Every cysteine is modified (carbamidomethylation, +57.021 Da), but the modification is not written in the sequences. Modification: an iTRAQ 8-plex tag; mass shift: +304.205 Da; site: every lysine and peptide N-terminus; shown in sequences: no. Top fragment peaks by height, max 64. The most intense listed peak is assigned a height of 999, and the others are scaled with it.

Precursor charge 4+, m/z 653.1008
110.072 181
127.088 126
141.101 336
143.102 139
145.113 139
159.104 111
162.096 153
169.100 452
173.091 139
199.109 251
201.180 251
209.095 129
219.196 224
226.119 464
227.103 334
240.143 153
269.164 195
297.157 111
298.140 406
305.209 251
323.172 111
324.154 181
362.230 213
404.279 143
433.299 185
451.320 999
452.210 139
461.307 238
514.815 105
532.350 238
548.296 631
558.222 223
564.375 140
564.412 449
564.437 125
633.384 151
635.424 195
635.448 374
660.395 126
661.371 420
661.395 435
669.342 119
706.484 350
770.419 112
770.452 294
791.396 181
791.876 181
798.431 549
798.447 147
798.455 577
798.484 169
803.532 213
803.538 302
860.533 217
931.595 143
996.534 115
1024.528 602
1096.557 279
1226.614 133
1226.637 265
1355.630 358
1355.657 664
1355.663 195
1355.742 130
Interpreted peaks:
451.320: y1 +K
564.412: y2 +L
635.448: y3 +A
706.484: y4 +A
803.532: y5 +P
931.595: y7 +AG
514.815: y8++ +P
362.230: b1 +G
461.307: b2 +V
532.350: b3 +A
661.371: b4 +E
798.447: b5 +H
1024.528: b7 +PE
548.296: b8++ +A
1226.614: b9 +M
1355.657: b10 +E
791.396: b12++ +PE
669.342: b10-H2O++
770.452: a5
226.119: int. PAG
297.157: int. AGPA
298.140: int. PEA
323.172: int. PAGP
558.222: int. PEAME
110.072: imm. H
Top hit: GVAEHPEAMEPEPAGPAALK - 99%
PTMs: only the fixed ones | Precursor mass error: -1.5 ppm | Species: Felis catus | Precursor neutral mass: 2608.374 Da | Order not shown by the fragments: P6-E7, P11-E12, A14-G15

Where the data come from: Species: Felis catus. Sample conditions: time: 7 days post-infection. Protease: trypsin. Which instrument? TripleTOF 5600.